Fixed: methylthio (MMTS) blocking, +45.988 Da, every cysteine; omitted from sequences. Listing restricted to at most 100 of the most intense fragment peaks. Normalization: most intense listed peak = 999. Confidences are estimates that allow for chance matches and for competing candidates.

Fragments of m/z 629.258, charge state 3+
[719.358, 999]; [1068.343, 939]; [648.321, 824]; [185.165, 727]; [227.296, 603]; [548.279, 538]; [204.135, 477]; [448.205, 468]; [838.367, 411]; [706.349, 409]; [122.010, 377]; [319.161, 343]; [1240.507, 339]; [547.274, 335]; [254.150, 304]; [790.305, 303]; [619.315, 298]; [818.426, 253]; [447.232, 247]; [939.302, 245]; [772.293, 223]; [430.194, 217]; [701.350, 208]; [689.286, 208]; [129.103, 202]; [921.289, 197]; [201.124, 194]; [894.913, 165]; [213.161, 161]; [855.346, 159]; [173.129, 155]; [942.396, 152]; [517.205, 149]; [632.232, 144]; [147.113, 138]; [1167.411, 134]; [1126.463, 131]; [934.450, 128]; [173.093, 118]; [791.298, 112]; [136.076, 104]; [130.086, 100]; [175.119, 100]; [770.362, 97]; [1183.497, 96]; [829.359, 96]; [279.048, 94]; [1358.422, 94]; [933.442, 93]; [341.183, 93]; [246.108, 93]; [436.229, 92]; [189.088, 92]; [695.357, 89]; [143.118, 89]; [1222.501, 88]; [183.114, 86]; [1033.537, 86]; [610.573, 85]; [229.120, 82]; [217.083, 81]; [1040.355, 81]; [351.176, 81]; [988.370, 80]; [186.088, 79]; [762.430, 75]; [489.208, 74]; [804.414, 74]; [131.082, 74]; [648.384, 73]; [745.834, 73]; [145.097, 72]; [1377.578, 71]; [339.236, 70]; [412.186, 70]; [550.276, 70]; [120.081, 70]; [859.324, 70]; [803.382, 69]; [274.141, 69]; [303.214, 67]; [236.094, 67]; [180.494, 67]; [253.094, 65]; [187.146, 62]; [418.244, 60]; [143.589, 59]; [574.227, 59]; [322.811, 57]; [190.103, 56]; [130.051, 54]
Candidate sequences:
#1 DTYHDGTCEVATVEDGK (very strong)
Formula: C76H116N20O32S2
Precursor neutral mass: 1884.752 Da
Peak annotations:
  129.103 y1-H2O
  130.086 y1-NH3
  136.076 immonium Y
  145.097 internal AT-CO
  147.113 y1
  173.093 internal AT
  173.129 internal TV-CO
  183.114 internal TV-H2O
  189.088 a2
  201.124 internal TV
  204.135 y2
  217.083 b2
  229.120 internal EV
  253.094 internal HD
  274.141 y5^2
  279.048 internal CE
  319.161 y3
  351.176 y7-H2O^2
  430.194 y4-H2O
  448.205 y4
  489.208 a4
  517.205 b4
  547.274 y5
  632.232 b5
  648.321 y6
  701.350 y7-H2O
  719.358 y7
  772.293 b7-H2O
  790.305 b7
  818.426 y8
  921.289 b8-H2O
  939.302 b8
  1068.343 b9
  1167.411 b10

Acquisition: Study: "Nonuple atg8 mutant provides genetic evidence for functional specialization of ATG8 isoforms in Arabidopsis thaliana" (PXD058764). The material is from Arabidopsis thaliana. The sample: strain: Col-0; material: seedlings, 7-day-old; extract: streptavidin pull-down of biotinylated proteins, on-bead trypsin digest. Protease: trypsin. These are HCD spectra acquired on Orbitrap Exploris 480.